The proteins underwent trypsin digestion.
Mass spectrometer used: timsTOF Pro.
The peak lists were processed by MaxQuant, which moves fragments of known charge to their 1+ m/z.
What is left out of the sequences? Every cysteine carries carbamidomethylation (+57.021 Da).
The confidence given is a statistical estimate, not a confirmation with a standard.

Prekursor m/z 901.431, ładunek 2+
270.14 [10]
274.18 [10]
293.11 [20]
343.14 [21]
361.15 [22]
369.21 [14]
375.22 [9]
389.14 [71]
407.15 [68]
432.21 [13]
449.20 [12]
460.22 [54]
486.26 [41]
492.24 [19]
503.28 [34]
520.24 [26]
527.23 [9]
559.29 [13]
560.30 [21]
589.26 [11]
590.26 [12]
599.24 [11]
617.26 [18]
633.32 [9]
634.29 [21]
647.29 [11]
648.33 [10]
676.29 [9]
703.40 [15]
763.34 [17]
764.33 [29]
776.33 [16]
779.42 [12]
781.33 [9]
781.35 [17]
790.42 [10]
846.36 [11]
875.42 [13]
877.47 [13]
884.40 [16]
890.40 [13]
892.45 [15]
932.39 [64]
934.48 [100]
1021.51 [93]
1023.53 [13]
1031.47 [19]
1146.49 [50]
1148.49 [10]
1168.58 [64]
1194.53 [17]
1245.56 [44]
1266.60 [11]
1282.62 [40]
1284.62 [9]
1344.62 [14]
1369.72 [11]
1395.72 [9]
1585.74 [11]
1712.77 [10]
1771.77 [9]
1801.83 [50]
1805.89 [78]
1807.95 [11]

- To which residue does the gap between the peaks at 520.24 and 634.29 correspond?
  Observed 114.05, residue mass 114.04, matched to asparagine (N).

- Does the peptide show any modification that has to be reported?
  Modifications to report: none.

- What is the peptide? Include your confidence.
  EYNLNFSGSSTVQEVK 99%

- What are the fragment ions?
  b2 293.11 | y3 375.22 | b3-H2O 389.14 | b3 407.15 | a4 492.24 | y4 503.28 | b4 520.24 | b5-NH3 617.26 | b5 634.29 | y6 703.40 | b6-H2O 763.34 | b6-NH3 764.33 | b6 781.35 | y7 790.42 | y8 877.47 | y9 934.48 | y10 1021.51 | y11 1168.58 | y12 1282.62 | y13 1395.72

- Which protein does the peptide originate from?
  FAS-associated factor 1 (Faf1, P54731), residues 205 to 220.